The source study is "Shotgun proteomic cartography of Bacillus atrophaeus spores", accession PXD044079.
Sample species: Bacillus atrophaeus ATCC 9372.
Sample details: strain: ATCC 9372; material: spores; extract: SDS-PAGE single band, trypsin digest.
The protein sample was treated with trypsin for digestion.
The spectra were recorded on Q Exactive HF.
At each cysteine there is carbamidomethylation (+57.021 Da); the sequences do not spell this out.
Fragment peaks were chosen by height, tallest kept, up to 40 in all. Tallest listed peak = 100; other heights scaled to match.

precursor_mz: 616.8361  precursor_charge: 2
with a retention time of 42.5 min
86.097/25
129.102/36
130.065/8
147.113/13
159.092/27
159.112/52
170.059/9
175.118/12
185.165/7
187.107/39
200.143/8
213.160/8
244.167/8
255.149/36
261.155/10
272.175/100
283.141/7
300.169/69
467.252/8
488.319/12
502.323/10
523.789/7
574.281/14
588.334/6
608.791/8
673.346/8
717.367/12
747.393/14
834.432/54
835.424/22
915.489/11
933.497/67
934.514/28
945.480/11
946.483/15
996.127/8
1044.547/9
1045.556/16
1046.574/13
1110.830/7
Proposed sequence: WLVSSGDKVNK
Match confidence: 99%
Theoretical neutral mass: 1231.6561 Da
Error: +1.3 ppm
Backbone bonds with an ion: 7 of 10
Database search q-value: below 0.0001
From protein: Dihydrolipoamide acetyltransferase component of pyruvate dehydrogenase complex (BATR1942_10320, A0ABM5LYI3)
Location: 23-33
Peak labels: 147.113 y1 | 261.155 y2 | 488.319 y4 | 747.393 y7 | 834.432 y8 | 933.497 y9 | 467.252 y9^2+ | 1046.574 y10 | 523.789 y10^2+ | 300.169 b2 | 129.102 y1-18 | 915.489 y9-18 | 272.175 a2 | 159.112 int VS-28 | 185.165 int LV-28 | 187.107 int VS | 213.160 int LV | 86.097 imm L/I | 159.092 imm W